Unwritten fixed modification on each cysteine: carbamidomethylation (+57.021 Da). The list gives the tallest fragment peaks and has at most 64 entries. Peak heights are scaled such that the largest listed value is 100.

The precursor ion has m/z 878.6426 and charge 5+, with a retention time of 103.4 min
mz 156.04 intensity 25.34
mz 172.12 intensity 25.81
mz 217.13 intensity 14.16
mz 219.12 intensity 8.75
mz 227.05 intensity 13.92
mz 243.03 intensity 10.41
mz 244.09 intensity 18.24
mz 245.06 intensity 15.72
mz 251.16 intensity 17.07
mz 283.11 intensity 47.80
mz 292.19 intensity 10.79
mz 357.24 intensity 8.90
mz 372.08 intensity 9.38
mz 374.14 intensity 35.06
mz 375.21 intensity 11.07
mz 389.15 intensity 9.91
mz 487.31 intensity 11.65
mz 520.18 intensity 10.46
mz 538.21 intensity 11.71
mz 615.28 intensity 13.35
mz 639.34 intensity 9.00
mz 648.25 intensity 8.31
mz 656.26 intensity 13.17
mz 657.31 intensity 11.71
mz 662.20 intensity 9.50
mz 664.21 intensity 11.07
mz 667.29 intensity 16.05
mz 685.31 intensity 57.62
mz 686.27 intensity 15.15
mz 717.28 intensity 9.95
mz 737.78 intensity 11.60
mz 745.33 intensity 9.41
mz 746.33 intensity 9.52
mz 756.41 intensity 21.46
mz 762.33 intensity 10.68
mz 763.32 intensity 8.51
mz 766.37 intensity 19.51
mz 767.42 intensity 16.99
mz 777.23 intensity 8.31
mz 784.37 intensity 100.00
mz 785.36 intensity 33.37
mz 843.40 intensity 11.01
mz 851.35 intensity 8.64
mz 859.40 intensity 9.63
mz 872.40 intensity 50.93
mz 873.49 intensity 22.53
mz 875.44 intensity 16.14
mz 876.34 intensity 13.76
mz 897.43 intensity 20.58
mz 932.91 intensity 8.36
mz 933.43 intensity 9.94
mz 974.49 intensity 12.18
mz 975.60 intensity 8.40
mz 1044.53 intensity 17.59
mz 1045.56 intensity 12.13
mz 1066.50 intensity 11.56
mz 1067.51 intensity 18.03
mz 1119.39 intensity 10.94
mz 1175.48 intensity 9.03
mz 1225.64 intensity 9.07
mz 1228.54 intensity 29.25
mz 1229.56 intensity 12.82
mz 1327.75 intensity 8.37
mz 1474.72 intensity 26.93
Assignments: 156.04: y1 | 227.05: y2 | 251.16: b2 | 374.14: y3 | 375.21: y3+i | 520.18: b5-H2O | 538.21: b5 | 662.20: y5 | 667.29: b6-H2O | 685.31: b6 | 686.27: b6+i | 746.33: y18^3 | 756.41: a7 | 766.37: b7-H2O | 784.37: b7 | 785.36: b7+i | 872.40: y7 | 873.49: y7+i | 932.91: y15^2 | 1066.50: b10 | 1175.48: y19^2 | 1228.54: y10 | 1229.56: y10+i | 1327.75: y11 | 1474.72: y12
Suggested sequence: LHTDAFVPGQPFELQFLVLENEYQVFVNNKPICQFAH
How sure: 0.99
Alternatives: nothing close
Modified residues: only the fixed ones; Calculated mass: 4388.1728 Da; Mass error: +0.9 ppm; Bonds covered: 16 of 36; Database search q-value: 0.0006; Specificity: one end was not made by the enzyme; Residues whose order the peaks leave open: L1-H2, T3-A5, P8-Q10, P11-V18, E20-E22, Y23-V25, N28-K30, P31-I32, C33-Q34

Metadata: Protease used: trypsin. The peptide ions were fragmented by HCD. Expect fragment mass errors of up to 0.5 m/z.